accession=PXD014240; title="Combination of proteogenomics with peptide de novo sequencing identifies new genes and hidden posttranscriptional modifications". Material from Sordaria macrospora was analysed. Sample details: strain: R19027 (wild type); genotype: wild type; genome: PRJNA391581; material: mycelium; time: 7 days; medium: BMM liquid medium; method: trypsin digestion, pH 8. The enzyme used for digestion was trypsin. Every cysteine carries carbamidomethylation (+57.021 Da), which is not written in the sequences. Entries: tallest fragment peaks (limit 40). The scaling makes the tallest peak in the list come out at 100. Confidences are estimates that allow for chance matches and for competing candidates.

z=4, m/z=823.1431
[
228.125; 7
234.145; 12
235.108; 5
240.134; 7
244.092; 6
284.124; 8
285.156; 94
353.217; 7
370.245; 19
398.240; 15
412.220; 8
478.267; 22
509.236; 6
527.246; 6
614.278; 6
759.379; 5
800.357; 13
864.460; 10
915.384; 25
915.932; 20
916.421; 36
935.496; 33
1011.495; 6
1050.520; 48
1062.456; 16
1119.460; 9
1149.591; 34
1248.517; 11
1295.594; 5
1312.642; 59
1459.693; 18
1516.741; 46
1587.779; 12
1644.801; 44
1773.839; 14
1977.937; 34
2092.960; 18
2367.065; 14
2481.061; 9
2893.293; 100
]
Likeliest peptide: GLNLPGEKDSWDFGEGAGFYVDATREPFSK
How sure: firm
Modifications: none; Monoisotopic mass: 3288.5364 Da; Precursor error: +2.1 ppm; Bond coverage: 13 of 29; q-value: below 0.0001; Order taken from the database: G1-N3, P5-W11, D12-F13, G14-E15, G18-Y20, T24-E26, P27-F28, S29-K30
Interpreted peaks: 234.145 (y2), 235.108 (int. FS), 244.092 (int. GEG), 284.124 (int. PGE), 285.156 (b3), 370.245 (a4), 398.240 (b4), 412.220 (int. PGEK), 478.267 (y4), 527.246 (int. PGEKD), 614.278 (int. PGEKDS), 864.460 (y7), 935.496 (y8), 1050.520 (y9), 1149.591 (y10), 1295.594 (b12-NH3), 1459.693 (b13), 1516.741 (y13), 1587.779 (y14), 1644.801 (y15), 2092.960 (y19)